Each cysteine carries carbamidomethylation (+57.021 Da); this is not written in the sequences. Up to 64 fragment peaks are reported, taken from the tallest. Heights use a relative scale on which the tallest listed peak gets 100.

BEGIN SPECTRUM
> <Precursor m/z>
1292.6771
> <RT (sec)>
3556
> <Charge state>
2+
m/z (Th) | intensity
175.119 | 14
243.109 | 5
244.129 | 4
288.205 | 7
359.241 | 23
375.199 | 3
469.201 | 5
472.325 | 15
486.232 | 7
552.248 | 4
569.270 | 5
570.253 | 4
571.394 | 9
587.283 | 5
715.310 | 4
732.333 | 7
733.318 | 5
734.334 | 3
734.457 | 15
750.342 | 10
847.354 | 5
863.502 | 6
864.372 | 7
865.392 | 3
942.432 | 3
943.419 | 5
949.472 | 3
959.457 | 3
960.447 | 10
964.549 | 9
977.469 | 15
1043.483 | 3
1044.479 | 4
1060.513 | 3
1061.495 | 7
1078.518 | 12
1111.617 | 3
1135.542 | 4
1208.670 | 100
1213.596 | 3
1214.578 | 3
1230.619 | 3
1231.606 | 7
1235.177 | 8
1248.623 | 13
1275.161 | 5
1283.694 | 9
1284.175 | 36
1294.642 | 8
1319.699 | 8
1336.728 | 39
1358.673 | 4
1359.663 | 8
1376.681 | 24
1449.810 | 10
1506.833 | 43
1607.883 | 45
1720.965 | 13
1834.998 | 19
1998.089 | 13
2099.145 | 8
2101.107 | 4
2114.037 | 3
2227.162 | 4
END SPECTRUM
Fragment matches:
175.119  y1 +R
288.205  y2 +L
359.241  y3 +A
472.325  y4 +I
571.394  y5 +V
734.457  y6 +Y
863.502  y7 +E
964.549  y8 +T
1111.617  y9 +F
1208.670  y10 +P
1336.728  y11 +Q
1449.810  y12 +L
1506.833  y13 +G
1607.883  y14 +T
1720.965  y15 +L
1834.998  y16 +N
1998.089  y17 +Y
2227.162  y19 +QT
244.129  b2 +DK
486.232  b4 +NQ
587.283  b5 +T
750.342  b6 +Y
977.469  b8 +NL
1078.518  b9 +T
1135.542  b10 +G
1248.623  b11 +L
1376.681  b12 +Q
1319.699  y11-NH3
469.201  b4-NH3
569.270  b5-H2O
570.253  b5-NH3
732.333  b6-H2O
733.318  b6-NH3
847.354  b7-NH3
959.457  b8-H2O
960.447  b8-NH3
1060.513  b9-H2O
1061.495  b9-NH3
1230.619  b11-H2O
1231.606  b11-NH3
1358.673  b12-H2O
1359.663  b12-NH3
949.472  a8
1284.175  p-NH3^2
243.109  int NQ
First choice: DKNQTYNLTGLQPFTEYVIALR
ID confidence: 99%
Modified residues: none
Monoisotopic mass: 2583.3333 Da
Precursor mass error: +2.5 ppm
Share of listed intensity explained: 87%
Protein: Interleukin-31 receptor subunit alpha (IL31RA, Q8NI17)
Neutral mass: 2583.340 Da
Stretches of unproven order: D1-K2

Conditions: Species of origin: Homo sapiens. Digestion of the proteins employed trypsin. The fragments were produced by HCD.